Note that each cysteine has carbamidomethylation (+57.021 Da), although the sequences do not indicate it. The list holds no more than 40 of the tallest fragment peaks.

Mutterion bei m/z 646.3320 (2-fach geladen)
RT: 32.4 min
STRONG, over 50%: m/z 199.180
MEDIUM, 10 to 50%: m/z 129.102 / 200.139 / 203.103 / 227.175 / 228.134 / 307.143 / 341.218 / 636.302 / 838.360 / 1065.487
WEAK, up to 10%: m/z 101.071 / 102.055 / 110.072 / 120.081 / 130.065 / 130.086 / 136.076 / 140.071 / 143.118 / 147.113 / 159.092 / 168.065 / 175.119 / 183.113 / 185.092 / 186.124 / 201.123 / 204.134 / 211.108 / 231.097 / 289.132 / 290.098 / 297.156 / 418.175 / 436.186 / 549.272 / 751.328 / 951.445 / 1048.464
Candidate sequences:
* LINLSDSLECK	very strong
Chemical formula: C54H94N14O20S; Precursor error: +0.4 ppm; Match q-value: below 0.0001; Protein match: Short chain dehydrogenase (VSAL_p840_70, B6ET41); Organism: Aliivibrio salmonicida; Residues the ladder does not order: none
Identified fragments: 102.06 -> Imm-E; 129.10 -> y1-18; 130.09 -> y1-17; 147.11 -> y1; 183.11 -> internal-LS-18; 199.18 -> a2; 200.14 -> internal-IN-28; 201.12 -> internal-LS; 227.18 -> b2; 228.13 -> internal-IN; 289.13 -> y2-18; 290.10 -> internal-SDS; 307.14 -> y2; 341.22 -> b3; 418.18 -> y3-18; 436.19 -> y3; 549.27 -> y4; 636.30 -> y5; 751.33 -> y6; 838.36 -> y7; 951.45 -> y8; 1048.46 -> y9-17; 1065.49 -> y9

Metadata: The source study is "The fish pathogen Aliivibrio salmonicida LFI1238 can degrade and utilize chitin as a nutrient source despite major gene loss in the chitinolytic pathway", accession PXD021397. Sample source (organism): Aliivibrio salmonicida LFI1238. Conditions of this sample: strain: LFI1238; medium: minimal medium with 1% beta-chitin as sole carbon source; time: mid-exponential phase. Proteins were proteolysed with trypsin. Measured on Q Exactive (HCD).